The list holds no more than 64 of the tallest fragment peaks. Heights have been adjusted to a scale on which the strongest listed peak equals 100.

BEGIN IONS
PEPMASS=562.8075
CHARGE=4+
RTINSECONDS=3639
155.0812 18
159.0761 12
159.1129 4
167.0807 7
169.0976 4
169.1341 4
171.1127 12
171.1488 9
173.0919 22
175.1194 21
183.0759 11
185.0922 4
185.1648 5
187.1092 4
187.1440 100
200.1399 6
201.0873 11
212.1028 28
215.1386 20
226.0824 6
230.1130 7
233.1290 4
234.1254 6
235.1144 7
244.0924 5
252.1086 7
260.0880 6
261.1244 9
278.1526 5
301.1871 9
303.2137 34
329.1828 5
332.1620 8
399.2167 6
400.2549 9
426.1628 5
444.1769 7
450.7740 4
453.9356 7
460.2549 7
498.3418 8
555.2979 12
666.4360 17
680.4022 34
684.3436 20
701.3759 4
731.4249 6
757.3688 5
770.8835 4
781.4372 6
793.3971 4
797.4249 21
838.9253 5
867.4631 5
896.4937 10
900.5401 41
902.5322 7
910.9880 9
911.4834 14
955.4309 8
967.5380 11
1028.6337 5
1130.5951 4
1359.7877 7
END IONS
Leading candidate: ASAVVSGDTTPYAKPHPAPLLR
Certainty: high, 99%
Modified residues: none
Calculated monoisotopic mass: 2247.2012 Da
Precursor error: -0.1 ppm
Intensity explained: 35%
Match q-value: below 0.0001
From protein: phosphoglycolate phosphatase (gph, Q1LQI0)
Location: 131-152
Organism: Cupriavidus metallidurans
Observed mass: 2247.201 Da
Annotation: b2 = 159.0761, y1 = 175.1194, b3-H2O = 212.1028, b3 = 230.1130, internal SGD = 260.0880, a4 = 301.1871, b4 = 329.1828, internal PYA = 332.1620, y8^2 = 450.7740, y12^3 = 453.9356, internal PYAK = 460.2549, y4 = 498.3418, y6 = 666.4360, y12^2 = 680.4022, y14^2 = 781.4372, y16^2 = 867.4631, y8 = 900.5401, y17^2 = 910.9880, y17^2 isotope = 911.4834, y9 = 1028.6337, y12 = 1359.7877

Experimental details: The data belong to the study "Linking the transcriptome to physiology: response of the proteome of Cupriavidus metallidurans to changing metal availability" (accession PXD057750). Organism of origin: Cupriavidus metallidurans CH34. Conditions of this sample: medium: Tris-buffered mineral salt medium with sodium gluconate. Enzyme used for proteolysis: trypsin. Note that the data were acquired on Orbitrap Exploris 480 with HCD fragmentation.